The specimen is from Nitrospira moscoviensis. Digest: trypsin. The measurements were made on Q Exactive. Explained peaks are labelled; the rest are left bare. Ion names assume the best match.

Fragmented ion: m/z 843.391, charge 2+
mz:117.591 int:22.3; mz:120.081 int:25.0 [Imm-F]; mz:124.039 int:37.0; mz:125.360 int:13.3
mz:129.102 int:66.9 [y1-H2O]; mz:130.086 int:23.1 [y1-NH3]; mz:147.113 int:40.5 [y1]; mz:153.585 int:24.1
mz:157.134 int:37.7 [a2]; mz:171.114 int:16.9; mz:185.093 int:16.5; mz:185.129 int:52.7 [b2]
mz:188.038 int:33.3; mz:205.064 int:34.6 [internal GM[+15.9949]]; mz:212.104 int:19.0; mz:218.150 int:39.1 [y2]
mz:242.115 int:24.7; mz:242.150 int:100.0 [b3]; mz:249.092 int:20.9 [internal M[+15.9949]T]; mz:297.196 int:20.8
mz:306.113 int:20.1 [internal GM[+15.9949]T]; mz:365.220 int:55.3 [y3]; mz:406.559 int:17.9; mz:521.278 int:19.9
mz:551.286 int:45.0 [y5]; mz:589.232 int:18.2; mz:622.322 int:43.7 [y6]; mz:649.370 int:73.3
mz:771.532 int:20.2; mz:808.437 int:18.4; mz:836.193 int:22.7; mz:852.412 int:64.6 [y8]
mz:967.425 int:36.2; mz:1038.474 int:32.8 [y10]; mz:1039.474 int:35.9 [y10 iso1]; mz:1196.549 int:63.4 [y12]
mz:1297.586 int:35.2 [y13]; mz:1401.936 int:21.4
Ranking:
- LAGM[+15.9949]TGTADTEAGEFAK - 99%
Calculated monoisotopic mass: 1684.7614 Da; Explained intensity: 64%; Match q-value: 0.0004; Protein: Protein translocase subunit SecA (secA, A0A0K2G7Q5); Taxon: Nitrospira moscoviensis; Precursor neutral mass: 1684.767 Da; Stretches of unproven order: L1-A2, G6-T7, A8-D9, T10-E11, G13-E14